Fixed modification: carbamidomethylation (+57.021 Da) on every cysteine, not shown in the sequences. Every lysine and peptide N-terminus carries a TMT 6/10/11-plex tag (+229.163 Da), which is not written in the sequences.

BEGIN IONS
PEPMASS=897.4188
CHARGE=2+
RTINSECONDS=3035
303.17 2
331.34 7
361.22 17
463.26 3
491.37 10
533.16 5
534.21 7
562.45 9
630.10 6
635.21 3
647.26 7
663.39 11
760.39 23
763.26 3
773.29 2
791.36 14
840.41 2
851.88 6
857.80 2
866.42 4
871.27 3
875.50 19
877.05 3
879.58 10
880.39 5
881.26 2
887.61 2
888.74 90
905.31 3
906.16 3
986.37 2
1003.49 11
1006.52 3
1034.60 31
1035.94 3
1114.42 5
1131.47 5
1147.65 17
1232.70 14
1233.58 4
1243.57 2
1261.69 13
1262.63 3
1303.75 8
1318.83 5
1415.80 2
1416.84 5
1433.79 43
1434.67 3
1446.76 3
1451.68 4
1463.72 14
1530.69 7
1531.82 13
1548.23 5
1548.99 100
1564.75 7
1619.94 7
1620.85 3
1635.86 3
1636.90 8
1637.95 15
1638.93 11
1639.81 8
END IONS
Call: TCATQNELNGDDAR (confidence 0.99)
PTMs: only the fixed ones; Elemental formula: C67[13C]4H117N22[15N]O29S; Calculated mass: 1792.8213 Da; Precursor error: +1.0 ppm; Order not shown by the fragments: N6-E7, D12-A13
Ions assigned: 331.34 [b1], 361.22 [y3], 463.26 [a2], 491.37 [b2], 562.45 [b3], 647.26 [y6], 663.39 [b4], 760.39 [y7], 791.36 [b5], 887.61 [b6-H2O], 888.74 [p-H2O²⁺], 1003.49 [y9], 1006.52 [a7], 1034.60 [b7], 1131.47 [y10], 1147.65 [b8], 1232.70 [y11], 1233.58 [y11 13C], 1261.69 [b9], 1262.63 [b9 13C], 1303.75 [y12], 1318.83 [b10], 1415.80 [b11-H2O], 1416.84 [b11-NH3], 1433.79 [b11], 1434.67 [b11 13C], 1446.76 [y13-NH3], 1463.72 [y13], 1530.69 [b12-H2O], 1531.82 [b12-NH3], 1619.94 [b13], 1620.85 [b13 13C]

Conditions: Species sampled: Paratrimastix pyriformis. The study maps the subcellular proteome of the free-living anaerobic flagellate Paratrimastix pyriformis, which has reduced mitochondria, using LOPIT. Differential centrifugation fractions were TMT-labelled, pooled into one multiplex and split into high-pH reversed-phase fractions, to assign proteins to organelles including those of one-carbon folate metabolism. Experimental condition: material: cells; tmt channels: differential centrifugation subcellular fractions (LOPIT). The proteins had been digested by trypsin. Instrument and fragmentation method: Orbitrap Fusion, CID. Fragment masses are of low resolution, good to about 0.5 m/z.